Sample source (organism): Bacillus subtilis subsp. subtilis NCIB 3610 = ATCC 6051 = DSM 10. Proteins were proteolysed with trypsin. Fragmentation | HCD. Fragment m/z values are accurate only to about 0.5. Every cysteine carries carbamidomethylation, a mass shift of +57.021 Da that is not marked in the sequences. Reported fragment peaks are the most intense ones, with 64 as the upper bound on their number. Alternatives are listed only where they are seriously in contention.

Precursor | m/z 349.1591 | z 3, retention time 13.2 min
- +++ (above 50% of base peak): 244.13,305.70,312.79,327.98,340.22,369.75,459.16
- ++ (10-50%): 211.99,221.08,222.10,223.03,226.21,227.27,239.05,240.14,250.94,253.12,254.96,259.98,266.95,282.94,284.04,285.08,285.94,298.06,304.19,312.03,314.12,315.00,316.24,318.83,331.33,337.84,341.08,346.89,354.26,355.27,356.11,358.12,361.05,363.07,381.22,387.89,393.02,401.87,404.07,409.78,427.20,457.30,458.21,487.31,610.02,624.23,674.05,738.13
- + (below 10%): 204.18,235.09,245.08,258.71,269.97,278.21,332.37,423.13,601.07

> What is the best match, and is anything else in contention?
1. HM(+15.99)HHDQPK, probability 99%

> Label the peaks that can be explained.
244.13 [y2] | 285.08 [b2] | 312.79 [y5++] | 337.84 [b5++] | 381.22 [y6++] | 401.87 [b6++] | 487.31 [y4] | 624.23 [y5]